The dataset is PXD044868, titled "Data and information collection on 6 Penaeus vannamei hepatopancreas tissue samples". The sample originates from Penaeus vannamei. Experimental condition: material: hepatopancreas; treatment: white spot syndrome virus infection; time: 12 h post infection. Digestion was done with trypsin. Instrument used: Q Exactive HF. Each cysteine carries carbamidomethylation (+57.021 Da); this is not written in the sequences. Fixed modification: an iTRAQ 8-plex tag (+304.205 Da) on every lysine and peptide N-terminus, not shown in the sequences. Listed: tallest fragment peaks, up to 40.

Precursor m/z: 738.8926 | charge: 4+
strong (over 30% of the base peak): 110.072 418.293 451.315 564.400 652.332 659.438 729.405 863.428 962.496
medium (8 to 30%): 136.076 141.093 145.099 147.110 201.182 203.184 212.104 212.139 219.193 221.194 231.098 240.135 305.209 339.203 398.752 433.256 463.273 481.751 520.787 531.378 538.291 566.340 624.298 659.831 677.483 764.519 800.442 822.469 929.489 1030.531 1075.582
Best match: IIQHEDYNGFTISNDISLLK + an aluminium ion in place of three protons (+23.958 Da) (site open) (confidence 0.45); or IIQHEDYNGFTLSNDISLLK and an aluminium ion in place of three protons (+23.958 Da), position not fixed by the fragments (confidence 0.45)
Neutral mass: 2951.541 Da
Fragment ions, assuming the first:
- 451.32: y1
- 564.40: y2
- 677.48: y3
- 764.52: y4
- 418.29: b1
- 531.38: b2
- 659.44: b3
- 398.75: b4++
- 463.27: b5++
- 520.79: b6++
- 110.07: imm(H)
- 136.08: imm(Y)